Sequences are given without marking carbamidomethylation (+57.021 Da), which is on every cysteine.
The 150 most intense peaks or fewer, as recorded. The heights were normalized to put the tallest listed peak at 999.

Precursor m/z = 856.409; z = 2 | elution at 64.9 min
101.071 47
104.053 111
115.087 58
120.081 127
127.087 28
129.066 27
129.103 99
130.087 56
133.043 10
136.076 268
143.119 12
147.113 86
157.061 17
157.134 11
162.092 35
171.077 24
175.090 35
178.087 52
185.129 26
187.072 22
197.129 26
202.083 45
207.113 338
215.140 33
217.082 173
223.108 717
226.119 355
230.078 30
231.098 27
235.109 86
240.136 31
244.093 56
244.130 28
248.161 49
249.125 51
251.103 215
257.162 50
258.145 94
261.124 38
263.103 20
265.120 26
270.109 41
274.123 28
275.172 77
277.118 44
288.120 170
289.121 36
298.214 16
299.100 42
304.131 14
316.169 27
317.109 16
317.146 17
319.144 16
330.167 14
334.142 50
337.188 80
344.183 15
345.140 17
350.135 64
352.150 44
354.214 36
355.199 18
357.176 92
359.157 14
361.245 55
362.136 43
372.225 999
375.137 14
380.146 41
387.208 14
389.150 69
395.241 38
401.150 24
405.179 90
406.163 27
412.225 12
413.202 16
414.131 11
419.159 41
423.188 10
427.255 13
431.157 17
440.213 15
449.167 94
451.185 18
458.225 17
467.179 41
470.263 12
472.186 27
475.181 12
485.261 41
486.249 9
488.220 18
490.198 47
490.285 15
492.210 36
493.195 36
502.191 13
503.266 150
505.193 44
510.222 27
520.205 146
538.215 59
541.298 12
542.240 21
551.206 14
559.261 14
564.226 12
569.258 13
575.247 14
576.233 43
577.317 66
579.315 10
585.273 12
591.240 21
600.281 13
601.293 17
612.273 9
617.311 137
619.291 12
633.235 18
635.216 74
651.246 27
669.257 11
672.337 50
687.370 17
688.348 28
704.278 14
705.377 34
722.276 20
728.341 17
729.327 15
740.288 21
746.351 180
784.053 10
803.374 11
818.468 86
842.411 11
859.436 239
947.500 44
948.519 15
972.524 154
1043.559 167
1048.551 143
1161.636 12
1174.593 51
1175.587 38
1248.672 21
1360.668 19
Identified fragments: 147.113 y1 +K, 275.172 y2 +Q, 372.225 y3 +P, 503.266 y4 +M, 617.311 y5 +N, 746.351 y6 +E, 859.436 y7 +L, 972.524 y8 +I, 1043.559 y9 +A, 1174.593 y10 +M, 1360.668 y12 +DA, 251.103 b2 +SY, 352.150 b3 +T, 467.179 b4 +D, 538.215 b5 +A, 669.257 b6 +M, 740.288 b7 +A, 129.103 y1-H2O, 130.087 y1-NH3, 257.162 y2-H2O, 258.145 y2-NH3, 354.214 y3-H2O, 355.199 y3-NH3, 600.281 y5-NH3, 728.341 y6-H2O, 729.327 y6-NH3, 842.411 y7-NH3, 334.142 b3-H2O, 449.167 b4-H2O, 520.205 b5-H2O, 651.246 b6-H2O, 722.276 b7-H2O, 223.108 a2, 510.222 a5, 157.134 int. AI-CO, 185.129 int. AI, 187.072 int. DA, 217.082 int. TD, 226.119 int. PQ, 244.093 int. EN, 265.120 int. YT, 270.109 int. TDA-H2O, 274.123 int. AMA, 288.120 int. TDA, 298.214 int. AIL, 316.169 int. MAI, 357.176 int. LEN, 362.136 int. YTD-H2O, 375.137 int. ENM, 380.146 int. YTD, 387.208 int. AMAI, 389.150 int. DAMA, 419.159 int. TDAM, 427.255 int. AILE, 451.185 int. YTDA, 470.263 int. ILEN, 472.186 int. ENMP, 488.220 int. LENM, 101.071 imm(Q), 104.053 imm(M), 136.076 imm(Y), 289.121 int. TDA M+1, 1175.587 y10 M+1
Possible identities:
1. SYTDAMAILENMPQK	99%
Mods: none
Molecular formula: C73H118N18O25S2
Intensity explained: 66%
Neutral mass: 1710.803 Da
Order taken from the database: S1-Y2
Probable co-eluting peptide: SFDNSLTELQSELTK [z=2] - 235.109 b2, 248.161 y2, 350.135 b3, 361.245 y3, 490.285 y4, 577.317 y5, 705.377 y6, 818.468 y7, 947.500 y8, 1048.551 y9, 1161.636 y10, 1248.672 y11

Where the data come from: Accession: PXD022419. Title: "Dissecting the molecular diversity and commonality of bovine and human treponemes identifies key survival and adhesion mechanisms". The proteins had been digested by trypsin. The data come from Q Exactive.